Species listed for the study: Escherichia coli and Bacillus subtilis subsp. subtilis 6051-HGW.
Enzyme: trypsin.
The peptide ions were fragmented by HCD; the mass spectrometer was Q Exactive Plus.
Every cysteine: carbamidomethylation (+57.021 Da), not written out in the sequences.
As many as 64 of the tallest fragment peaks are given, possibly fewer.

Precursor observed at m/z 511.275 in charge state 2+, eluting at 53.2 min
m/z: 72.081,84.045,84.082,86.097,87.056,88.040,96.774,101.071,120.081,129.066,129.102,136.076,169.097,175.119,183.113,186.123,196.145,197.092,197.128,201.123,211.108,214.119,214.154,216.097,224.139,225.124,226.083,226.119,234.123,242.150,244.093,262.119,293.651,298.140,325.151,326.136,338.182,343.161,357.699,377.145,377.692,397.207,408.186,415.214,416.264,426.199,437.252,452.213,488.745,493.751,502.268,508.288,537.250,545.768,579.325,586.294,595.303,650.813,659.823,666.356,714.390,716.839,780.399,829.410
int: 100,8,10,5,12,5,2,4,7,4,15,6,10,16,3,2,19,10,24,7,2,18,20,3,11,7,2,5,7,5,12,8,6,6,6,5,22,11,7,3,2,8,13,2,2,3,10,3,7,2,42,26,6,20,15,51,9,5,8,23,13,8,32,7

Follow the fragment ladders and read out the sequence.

Since the precursor at m/z 511.275 has charge 2+, its neutral mass is 1020.535 Da.

y series (read from the C-terminus; start 19.018, water plus a proton):
y1 175.119: +156.101 = R
y2 338.182: +163.063 = Y
y3 437.252: +99.070 = V
y4 508.288: +71.036 = A
y5 579.325: +71.037 = A
y6 666.356: +87.031 = S
y7 780.399: +114.043 = N
Spacing between the final y ion and MH+: 241.14 = a gap consistent with L/I + Q

Combined: (241.14 Da)NSAAVYR. These steps give only the mass of each gap.

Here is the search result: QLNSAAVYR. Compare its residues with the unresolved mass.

The gap of 241.14 is QL, calculated 241.143.
The whole peptide comes to 1020.535 Da, against 1020.535 measured.

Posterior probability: 0.99
Marked peaks: {"immonium V": 72.081, "immonium Q-NH3": 84.045, "immonium L/I": 86.097, "immonium N": 87.056, "a(1)": 101.071, "immonium Y": 136.076, "y(1)": 175.119, "a(2)": 214.154, "b(2)-H2O": 224.139, "b(2)-NH3": 225.124, "b(2)": 242.150, "y(2)": 338.182, "b(4)-NH3": 426.199, "y(3)": 437.252, "prec-H2O^2": 502.268, "y(4)": 508.288, "y(5)": 579.325, "y(6)": 666.356, "y(7)": 780.399}